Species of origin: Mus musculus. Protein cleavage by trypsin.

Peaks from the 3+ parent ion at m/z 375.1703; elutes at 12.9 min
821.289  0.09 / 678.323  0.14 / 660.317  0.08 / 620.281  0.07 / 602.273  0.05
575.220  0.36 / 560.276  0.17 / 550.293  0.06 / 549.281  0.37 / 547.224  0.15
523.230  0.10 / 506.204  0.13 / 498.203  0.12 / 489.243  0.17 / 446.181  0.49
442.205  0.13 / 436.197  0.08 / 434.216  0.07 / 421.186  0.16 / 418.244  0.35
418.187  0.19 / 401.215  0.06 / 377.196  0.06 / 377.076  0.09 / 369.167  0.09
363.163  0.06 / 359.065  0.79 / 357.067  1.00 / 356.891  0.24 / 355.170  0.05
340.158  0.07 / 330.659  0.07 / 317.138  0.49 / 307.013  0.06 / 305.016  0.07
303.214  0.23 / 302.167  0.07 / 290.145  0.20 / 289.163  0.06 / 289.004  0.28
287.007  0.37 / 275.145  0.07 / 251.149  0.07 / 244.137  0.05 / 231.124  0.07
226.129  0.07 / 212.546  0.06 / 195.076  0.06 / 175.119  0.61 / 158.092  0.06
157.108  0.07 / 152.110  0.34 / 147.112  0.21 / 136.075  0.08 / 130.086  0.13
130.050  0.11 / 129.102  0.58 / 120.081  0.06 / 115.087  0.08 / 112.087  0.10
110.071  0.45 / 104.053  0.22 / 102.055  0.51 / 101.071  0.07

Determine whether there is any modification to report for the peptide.
Yes; carbamidomethylation on C2.

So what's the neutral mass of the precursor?
1122.489 Da, where the mass equals 3 times (m/z − 1.00728).

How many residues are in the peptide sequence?
8 residues in total.

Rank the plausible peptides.
RC(cam)EEMDRK, 0.99

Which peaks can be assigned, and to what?
102.055 = Imm-E, 104.053 = Imm-M, 112.087 = Imm-R-NH3, 129.102 = y1-H2O, 130.086 = y1-NH3, 147.112 = y1, 152.110 = y2^2, 275.145 = y4^2, 303.214 = y2, 317.138 = b2, 330.659 = y5-H2O^2, 369.167 = prec-H2O^3, 401.215 = y3-NH3, 418.187 = a3, 418.244 = y3, 446.181 = b3, 549.281 = y4, 575.220 = b4, 660.317 = y5-H2O, 678.323 = y5, 821.289 = b6
Apparently also in the isolation window: RSM(ox)DPSC(cam)TR (3+, m/z 375.83): 175.119 = y1, 436.197 = y3, 506.204 = b4, 523.230 = y4, 620.281 = y5